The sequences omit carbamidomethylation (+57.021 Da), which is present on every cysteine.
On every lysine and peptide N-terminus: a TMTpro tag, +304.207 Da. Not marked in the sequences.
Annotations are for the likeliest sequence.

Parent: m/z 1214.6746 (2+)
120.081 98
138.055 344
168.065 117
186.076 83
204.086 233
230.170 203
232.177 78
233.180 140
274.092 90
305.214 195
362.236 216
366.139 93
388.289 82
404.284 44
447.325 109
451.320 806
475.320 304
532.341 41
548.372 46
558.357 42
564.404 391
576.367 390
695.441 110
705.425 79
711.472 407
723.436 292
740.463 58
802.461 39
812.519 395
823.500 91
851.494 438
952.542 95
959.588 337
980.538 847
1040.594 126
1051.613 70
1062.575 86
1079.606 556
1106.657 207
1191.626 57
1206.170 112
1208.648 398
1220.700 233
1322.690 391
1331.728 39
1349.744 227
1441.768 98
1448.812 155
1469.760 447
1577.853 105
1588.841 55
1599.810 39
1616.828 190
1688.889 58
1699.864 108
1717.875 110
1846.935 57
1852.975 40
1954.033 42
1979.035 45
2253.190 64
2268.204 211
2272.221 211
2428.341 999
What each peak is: 120.081 imm(F), 305.214 whole tag, 362.236 b1, 447.325 a2, 451.320 y1, 475.320 b2, 548.372 a3, 558.357 b3-18, 564.404 y2, 576.367 b3, 695.441 a4, 705.425 b4-18, 711.472 y3, 723.436 b4, 812.519 y4, 823.500 a5, 851.494 b5, 952.542 a6, 959.588 y5, 980.538 b6, 1051.613 a7, 1062.575 b7-17, 1079.606 b7, 1106.657 y6, 1191.626 b8-17, 1206.170 precursor-17^2, 1208.648 b8, 1220.700 y7, 1322.690 b9, 1331.728 y8-18, 1349.744 y8, 1441.768 a10, 1448.812 y9, 1469.760 b10, 1577.853 y10, 1588.841 a11, 1599.810 b11-17, 1616.828 b11, 1688.889 y11-17, 1699.864 b12-18, 1717.875 b12, 1846.935 b13-18, 1852.975 y12, 1954.033 y13, 2428.341 precursor
Interpretation: GLTFQEVENFFTFLK
Match probability: 0.99
Precursor error: +0.5 ppm; Cleavages seen: 14 of 14

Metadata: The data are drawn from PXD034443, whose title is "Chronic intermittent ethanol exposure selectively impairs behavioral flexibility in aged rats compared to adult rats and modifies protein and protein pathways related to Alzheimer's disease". Taxon: Rattus norvegicus. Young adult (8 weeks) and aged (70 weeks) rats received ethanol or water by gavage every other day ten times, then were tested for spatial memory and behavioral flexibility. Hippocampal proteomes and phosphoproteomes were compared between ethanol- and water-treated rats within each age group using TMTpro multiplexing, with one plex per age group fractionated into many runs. Recorded for this sample: material: hippocampus; time: aged (70 weeks old at start); tmt mix: ethanol gavage and water gavage rats; fraction: 19. The digestion used trypsin. Instrument: Q Exactive HF.